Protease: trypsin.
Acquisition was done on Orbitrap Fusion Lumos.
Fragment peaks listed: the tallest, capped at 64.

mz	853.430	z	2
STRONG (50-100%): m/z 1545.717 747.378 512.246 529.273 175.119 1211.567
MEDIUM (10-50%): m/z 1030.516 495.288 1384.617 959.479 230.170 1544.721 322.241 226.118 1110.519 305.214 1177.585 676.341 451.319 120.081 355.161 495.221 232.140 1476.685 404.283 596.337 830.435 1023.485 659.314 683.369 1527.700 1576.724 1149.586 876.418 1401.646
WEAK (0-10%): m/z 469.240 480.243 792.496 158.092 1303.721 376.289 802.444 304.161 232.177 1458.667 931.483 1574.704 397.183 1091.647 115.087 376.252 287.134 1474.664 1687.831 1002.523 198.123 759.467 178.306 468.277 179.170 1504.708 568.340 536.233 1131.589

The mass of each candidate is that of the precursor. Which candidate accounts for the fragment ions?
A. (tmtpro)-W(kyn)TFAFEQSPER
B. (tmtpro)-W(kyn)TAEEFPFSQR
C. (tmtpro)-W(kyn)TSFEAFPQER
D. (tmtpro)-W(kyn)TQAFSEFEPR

(tmtpro)-W(kyn)TSFEAFPQER, candidate C. How many b and y ions match? 6 for A, 5 for B, 17 for C and 5 for D.

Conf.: probable
Peaks accounted for:
747.378,y6
512.246,y8++
529.273,y4
175.119,y1
1211.567,y10
1030.516,b6
495.288,b1
959.479,b5
226.118,internal-PQ
1110.519,y9
305.214,whole tag
1177.585,b7
676.341,y5
120.081,F immonium
355.161,internal-PQE
495.221,internal-FEAF
596.337,b2
830.435,b4
1023.485,y8
659.314,y5-NH3
683.369,b3
1149.586,a7
876.418,y7
158.092,y1-NH3
802.444,a4
304.161,y2
931.483,a5
287.134,y2-NH3
1002.523,a6
198.123,internal-PQ-CO
568.340,a2